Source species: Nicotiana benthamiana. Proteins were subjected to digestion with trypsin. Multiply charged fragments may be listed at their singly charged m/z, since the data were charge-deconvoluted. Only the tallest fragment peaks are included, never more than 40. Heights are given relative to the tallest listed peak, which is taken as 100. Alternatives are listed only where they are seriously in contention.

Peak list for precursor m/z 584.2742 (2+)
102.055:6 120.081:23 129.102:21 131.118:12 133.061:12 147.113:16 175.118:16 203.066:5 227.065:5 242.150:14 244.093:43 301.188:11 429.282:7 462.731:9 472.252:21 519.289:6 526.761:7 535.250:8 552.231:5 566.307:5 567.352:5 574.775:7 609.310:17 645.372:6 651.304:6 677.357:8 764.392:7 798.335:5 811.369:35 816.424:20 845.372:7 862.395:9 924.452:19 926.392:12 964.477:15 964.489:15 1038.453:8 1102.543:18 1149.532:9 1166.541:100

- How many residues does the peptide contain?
  The peptide is 10 residues long.

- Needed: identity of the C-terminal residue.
  Arginine [R].

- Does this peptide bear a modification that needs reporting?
  Negative.

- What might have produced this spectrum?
  DQISDHPAER, probability 99%

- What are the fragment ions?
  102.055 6 imm(E)
120.081 23 n/a
129.102 21 n/a
131.118 12 n/a
133.061 12 n/a
147.113 16 n/a
175.118 16 y1
203.066 5 n/a
227.065 5 b2-NH3
242.150 14 n/a
244.093 43 b2
301.188 11 n/a
429.282 7 n/a
462.731 9 y8^2
472.252 21 y4
519.289 6 n/a
526.761 7 y9^2
535.250 8 n/a
552.231 5 n/a
566.307 5 n/a
567.352 5 n/a
574.775 7 n/a
609.310 17 y5
645.372 6 n/a
651.304 6 n/a
677.357 8 n/a
764.392 7 n/a
798.335 5 n/a
811.369 35 y7
816.424 20 n/a
845.372 7 n/a
862.395 9 n/a
924.452 19 y8
926.392 12 n/a
964.477 15 n/a
964.489 15 n/a
1038.453 8 n/a
1102.543 18 n/a
1149.532 9 n/a
1166.541 100 n/a

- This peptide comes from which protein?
  PWWP domain-containing protein (LOC107812444, A0A1S4BVY5, Nicotiana tabacum), residues 270 to 279.

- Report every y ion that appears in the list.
  y1, y4, y5, y7, y8 and y9.